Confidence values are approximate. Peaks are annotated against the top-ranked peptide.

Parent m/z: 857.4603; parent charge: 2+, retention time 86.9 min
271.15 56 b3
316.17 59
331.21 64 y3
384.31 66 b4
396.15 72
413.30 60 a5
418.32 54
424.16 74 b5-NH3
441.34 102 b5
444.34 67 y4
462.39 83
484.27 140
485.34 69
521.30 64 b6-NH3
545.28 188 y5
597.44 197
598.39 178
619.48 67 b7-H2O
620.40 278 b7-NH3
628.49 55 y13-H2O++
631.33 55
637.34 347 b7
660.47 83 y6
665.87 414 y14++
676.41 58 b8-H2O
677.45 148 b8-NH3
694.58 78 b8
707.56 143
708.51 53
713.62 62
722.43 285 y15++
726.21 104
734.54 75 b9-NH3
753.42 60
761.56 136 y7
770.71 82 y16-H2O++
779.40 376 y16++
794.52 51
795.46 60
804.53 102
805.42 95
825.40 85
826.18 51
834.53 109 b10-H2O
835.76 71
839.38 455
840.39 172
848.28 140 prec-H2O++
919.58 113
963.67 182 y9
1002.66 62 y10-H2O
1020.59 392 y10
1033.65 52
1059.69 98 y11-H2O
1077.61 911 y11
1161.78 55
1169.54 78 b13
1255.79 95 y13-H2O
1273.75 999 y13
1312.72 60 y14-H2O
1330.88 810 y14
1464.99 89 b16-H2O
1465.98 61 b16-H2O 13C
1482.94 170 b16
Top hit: GVNLGPVGGTTTDTLVGR (confidence 99%)
Calculated monoisotopic mass: 1712.9057 Da | Error: +0.2 ppm | Intensity explained: 74% | Bonds covered: 13 of 17 | Protein's organism: Bacillus subtilis | Observed mass: 1712.906 Da

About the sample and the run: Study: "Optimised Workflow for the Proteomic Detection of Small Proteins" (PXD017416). In terms of species, the sample is from Bacillus subtilis subsp. subtilis str. 168. Cells sonicated; optional small-protein enrichment on 8.5 nm pore styrene-divinylbenzene resin; TCEP/iodoacetamide; digestion with trypsin, Lys-C or Arg-C (RapiGest in main experiment); C18 tips; nanoLC C18 20 cm; top20 CID on Orbitrap Elite or top10 HCD on Q Exactive. The sample: strain: 168 trp+; material: cells; extract: trypsin digest; method: LTQ Orbitrap Elite, CID. Digestion was done with trypsin. Fragmentation = CID. Fragment masses are of low resolution, good to about 0.5 m/z.